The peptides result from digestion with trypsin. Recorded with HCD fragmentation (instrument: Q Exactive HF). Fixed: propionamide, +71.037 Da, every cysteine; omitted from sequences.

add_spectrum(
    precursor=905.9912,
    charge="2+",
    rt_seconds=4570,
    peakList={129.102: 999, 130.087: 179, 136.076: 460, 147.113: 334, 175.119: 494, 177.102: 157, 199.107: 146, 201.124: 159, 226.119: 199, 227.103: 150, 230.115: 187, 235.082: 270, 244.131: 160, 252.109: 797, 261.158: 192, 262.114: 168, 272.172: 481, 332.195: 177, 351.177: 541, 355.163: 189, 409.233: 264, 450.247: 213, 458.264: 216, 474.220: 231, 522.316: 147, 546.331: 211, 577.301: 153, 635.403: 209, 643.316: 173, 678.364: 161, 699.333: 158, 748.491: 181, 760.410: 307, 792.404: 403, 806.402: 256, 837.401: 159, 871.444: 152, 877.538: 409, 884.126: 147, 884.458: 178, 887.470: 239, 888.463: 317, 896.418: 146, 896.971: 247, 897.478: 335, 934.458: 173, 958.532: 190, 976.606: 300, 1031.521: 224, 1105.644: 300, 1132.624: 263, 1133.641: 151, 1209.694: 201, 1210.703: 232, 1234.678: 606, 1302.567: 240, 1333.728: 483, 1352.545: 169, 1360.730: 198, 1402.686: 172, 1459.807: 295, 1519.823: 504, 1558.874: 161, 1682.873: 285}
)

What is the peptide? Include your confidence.
#1 KYGEVEEVEILLHPR, 99%

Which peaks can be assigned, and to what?
Imm-Y (136.076); y1 (175.119); y2 (272.172); y3 (409.233); y4 (522.316); b5 (577.301); y5 (635.403); y6 (748.491); y13++ (760.410); y7 (877.538); precursor-H2O++ (896.971); precursor-NH3++ (897.478); b8 (934.458); y8 (976.606); y9 (1105.644); y10 (1234.678); y11 (1333.728); y13 (1519.823); y14 (1682.873)